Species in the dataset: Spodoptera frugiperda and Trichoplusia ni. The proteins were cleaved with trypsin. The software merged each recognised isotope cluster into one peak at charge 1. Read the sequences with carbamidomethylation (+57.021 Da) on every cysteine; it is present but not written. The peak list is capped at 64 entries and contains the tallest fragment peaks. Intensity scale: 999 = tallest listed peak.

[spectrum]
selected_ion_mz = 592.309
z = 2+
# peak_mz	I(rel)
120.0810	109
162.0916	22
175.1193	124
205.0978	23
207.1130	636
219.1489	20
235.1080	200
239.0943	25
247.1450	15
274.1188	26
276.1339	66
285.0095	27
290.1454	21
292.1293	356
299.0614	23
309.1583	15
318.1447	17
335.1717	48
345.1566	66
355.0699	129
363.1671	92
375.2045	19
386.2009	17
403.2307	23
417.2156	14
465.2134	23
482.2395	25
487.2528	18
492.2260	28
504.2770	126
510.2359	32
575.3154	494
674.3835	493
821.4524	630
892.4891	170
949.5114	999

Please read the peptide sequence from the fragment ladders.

The precursor is at m/z 592.309, its charge is 2+, and its neutral mass is 1182.603 Da.

y series, read from the C-terminus, beginning at water plus a proton (19.018):
y1 175.1193: +156.1015 = R
y2 290.1454: +115.0261 = D
y3 403.2307: +113.0853 = L/I
y4 504.2770: +101.0463 = T
y5 575.3154: +71.0384 = A
y6 674.3835: +99.0681 = V
y7 821.4524: +147.0689 = F
y8 892.4891: +71.0367 = A
y9 949.5114: +57.0223 = G
Subtracting the last y ion from MH+: 234.10 = tentatively A + Y, or F + S, or H + P, order unknown

b series, N-terminal end first, starting from the mass of a proton (1.007):
b2 235.1080: +234.1007 = tentatively A + Y, or F + S, or H + P, order unknown
b3 292.1293: +57.0213 = G
b4 363.1671: +71.0378 = A
b5 510.2359: +147.0688 = F

So far the sequence reads <gap 234.1007>GAFVATLDR, with masses in place of the unread parts. L = Leu or Ile.

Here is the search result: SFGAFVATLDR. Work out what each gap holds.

SF accounts for the 234.1007 gap (calc. 234.100).
Calculated mass 1182.603 Da; observed 1182.603 Da.

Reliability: secure
Ions assigned: Imm-F = 120.0810, y(1) = 175.1193, FG internal = 205.0978, a(2) = 207.1130, FV-CO internal = 219.1489, b(2) = 235.1080, FV internal = 247.1450, b(3)-H2O = 274.1188, FGA internal = 276.1339, y(2) = 290.1454, b(3) = 292.1293, a(4) = 335.1717, b(4)-H2O = 345.1566, b(4) = 363.1671, GAFV internal = 375.2045, y(3)-NH3 = 386.2009, y(3) = 403.2307, a(5) = 482.2395, y(4)-NH3 = 487.2528, b(5)-H2O = 492.2260, y(4) = 504.2770, b(5) = 510.2359, y(5) = 575.3154, y(6) = 674.3835, y(7) = 821.4524, y(8) = 892.4891, y(9) = 949.5114